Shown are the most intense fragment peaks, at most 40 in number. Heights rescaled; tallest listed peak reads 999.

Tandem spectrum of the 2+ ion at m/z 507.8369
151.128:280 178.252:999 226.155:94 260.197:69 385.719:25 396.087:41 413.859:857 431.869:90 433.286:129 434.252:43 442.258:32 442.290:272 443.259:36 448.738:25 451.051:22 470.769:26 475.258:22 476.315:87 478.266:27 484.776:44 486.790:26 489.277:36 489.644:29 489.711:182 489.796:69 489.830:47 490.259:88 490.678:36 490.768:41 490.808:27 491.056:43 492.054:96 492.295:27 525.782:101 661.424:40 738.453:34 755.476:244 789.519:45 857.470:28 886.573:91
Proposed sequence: KPKSVSKKL - 0.99
PTMs: none | Chemical formula: C46H87N13O12 | Intensity explained: 22% | Bond coverage: 5 of 8 | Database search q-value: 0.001 | Protein: E3 ubiquitin-protein ligase TRIM22 (TRIM22, Q8IYM9) | Measured neutral mass: 1013.659 Da | Order taken from the database: S4-K7
Peak annotations:
- b2, 226.155
- y2, 260.197
- b8-H2O^2+, 433.286
- b8^2+, 442.290
- y6, 661.424
- b7-NH3, 738.453
- b7, 755.476
- y7, 789.519
- y8, 886.573

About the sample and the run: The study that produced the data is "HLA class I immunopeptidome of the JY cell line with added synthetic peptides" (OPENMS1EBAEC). Sample from Homo sapiens. The experiment did not involve protease digestion of the sample. Ions fragmented via CID.